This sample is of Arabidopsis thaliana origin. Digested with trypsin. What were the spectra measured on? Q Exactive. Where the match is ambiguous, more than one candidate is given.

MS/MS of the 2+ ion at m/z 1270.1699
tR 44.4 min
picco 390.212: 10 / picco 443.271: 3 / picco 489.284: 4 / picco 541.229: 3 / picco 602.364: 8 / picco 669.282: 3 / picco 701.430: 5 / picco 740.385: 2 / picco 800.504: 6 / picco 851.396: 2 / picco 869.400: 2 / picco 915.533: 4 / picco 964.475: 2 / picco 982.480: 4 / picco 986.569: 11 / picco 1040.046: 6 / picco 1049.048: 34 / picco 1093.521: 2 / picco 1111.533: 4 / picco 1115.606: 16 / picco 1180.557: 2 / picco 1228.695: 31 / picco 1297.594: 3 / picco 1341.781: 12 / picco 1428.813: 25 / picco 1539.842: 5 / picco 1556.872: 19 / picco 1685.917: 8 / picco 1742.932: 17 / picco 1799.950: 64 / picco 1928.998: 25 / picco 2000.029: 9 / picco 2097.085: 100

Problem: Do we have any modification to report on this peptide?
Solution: None.

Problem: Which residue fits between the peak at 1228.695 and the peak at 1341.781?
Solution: The peaks are 113.086 apart, matching leucine or isoleucine (L/I) with residue mass 113.084.

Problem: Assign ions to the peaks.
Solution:
390.212,y4
489.284,y5 +V
602.364,y6 +L
701.430,y7 +V
800.504,y8 +V
915.533,y9 +D
986.569,y10 +A
1115.606,y11 +E
1228.695,y12 +L
1341.781,y13 +I
1428.813,y14 +S
1556.872,y15 +Q
1685.917,y16 +E
1742.932,y17 +G
1799.950,y18 +G
1928.998,y19 +E
2000.029,y20 +A
2097.085,y21 +P
1049.048,y21(2+)
740.385,b7
1111.533,b11
1539.842,y15-17
1040.046,y21-18(2+)
1093.521,b11-18
1180.557,b12-18
541.229,int PAEGGE

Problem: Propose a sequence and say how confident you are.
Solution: LTVEPAEGGEQSILEADVVLVSAGR, 99%

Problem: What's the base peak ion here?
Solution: m/z 2097.085 is assigned as y21, that is, the last 21 residues (PAEGGEQSILEADVVLVSAGR), charge 1+.

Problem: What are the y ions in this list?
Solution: y4, y5, y6, y7, y8, y9, y10, y11, y12, y13, y14, y15, y16, y17, y18, y19, y20 and y21.